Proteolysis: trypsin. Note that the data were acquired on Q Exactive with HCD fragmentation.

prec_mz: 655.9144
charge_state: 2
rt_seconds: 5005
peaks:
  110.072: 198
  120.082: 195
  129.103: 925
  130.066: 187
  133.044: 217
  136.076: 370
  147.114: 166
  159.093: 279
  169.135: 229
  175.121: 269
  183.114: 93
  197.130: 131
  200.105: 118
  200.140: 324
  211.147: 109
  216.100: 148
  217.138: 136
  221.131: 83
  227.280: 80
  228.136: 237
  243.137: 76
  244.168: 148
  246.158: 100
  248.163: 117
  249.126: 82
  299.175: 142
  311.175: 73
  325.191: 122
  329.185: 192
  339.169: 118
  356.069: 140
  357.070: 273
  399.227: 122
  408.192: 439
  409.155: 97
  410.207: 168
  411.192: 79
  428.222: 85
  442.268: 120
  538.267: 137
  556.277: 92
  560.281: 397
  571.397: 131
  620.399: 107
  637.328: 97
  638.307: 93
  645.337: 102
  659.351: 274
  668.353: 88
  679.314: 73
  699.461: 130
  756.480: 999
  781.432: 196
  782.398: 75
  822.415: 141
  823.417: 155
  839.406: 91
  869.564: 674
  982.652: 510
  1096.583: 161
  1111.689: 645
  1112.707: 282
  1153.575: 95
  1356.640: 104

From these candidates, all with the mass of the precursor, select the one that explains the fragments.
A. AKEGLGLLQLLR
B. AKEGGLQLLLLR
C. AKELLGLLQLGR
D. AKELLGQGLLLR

D.

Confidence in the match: 0.99
Assigned peaks: 175.121 y1, 571.397 y5, 699.461 y6, 756.480 y7, 869.564 y8, 982.652 y9, 1111.689 y10, 620.399 y11++, 200.140 b2, 329.185 b3, 442.268 b4, 399.227 b8++, 183.114 b2-NH3, 311.175 b3-H2O, 299.175 internal LGQ